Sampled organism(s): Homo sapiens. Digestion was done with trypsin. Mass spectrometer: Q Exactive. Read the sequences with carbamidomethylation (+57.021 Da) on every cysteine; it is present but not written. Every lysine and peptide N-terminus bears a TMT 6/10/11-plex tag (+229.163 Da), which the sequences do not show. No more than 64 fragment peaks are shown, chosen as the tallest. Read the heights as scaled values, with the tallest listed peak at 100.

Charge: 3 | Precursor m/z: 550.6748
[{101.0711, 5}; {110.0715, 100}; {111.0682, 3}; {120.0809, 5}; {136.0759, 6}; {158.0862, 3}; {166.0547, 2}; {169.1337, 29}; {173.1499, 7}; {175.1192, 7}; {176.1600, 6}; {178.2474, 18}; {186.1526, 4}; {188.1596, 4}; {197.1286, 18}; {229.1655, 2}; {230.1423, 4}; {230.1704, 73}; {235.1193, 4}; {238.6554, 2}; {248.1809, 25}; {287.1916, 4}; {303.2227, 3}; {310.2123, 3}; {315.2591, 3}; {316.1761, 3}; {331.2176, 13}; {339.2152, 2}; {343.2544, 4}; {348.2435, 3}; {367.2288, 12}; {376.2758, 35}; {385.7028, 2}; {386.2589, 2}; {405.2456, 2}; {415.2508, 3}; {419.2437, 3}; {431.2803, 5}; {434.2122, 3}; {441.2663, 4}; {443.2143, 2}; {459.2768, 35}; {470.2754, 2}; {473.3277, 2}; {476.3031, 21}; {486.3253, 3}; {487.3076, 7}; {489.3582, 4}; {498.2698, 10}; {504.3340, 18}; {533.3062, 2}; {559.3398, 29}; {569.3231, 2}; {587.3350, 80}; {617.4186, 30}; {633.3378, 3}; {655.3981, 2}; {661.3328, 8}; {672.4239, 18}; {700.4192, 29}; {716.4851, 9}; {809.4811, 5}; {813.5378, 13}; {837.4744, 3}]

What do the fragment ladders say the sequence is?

Precursor m/z = 550.6748, charge = 3+, neutral mass = 1649.003 Da.

We read the y series from the C-terminus, starting from water plus a proton (19.018):
y1 376.2758: +357.2580 = K(+229.16)
y2 504.3340: +128.0582 = Q
y3 617.4186: +113.0846 = L/I
y4 716.4851: +99.0665 = V
y5 813.5378: +97.0527 = P
Step from the final y ion to the whole peptide (MH+): 836.47 = a gap, not read here

b series, reading in from the N-terminus, initial value a proton (1.007):
b1 331.2176: +330.2103 = T with the terminal +229.16
b2 459.2768: +128.0592 = Q
b3 587.3350: +128.0582 = Q
b4 700.4192: +113.0842 = L/I
b5 837.4744: +137.0552 = H

TQQLHPVLQK matches; calculated mass 1649.003 Da. The masses do not tell L from I, so that choice is not read from the ladders.

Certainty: firm, 99%
Peak labels:
Q immonium 101.0711
H immonium 110.0715
internal PV-CO 169.1337
internal PV 197.1286
cleaved tag 230.1704
internal HP 235.1193
a1+ 303.2227
internal PVL 310.2123
b1+ 331.2176
y1+ 376.2758
b5++ 419.2437
a2+ 431.2803
b2-H2O+ 441.2663
b2+ 459.2768
y2-H2O+ 486.3253
y2-NH3+ 487.3076
y2+ 504.3340
a3+ 559.3398
b3-H2O+ 569.3231
b3+ 587.3350
y3+ 617.4186
a4+ 672.4239
b4+ 700.4192
y4+ 716.4851
a5+ 809.4811
y5+ 813.5378
b5+ 837.4744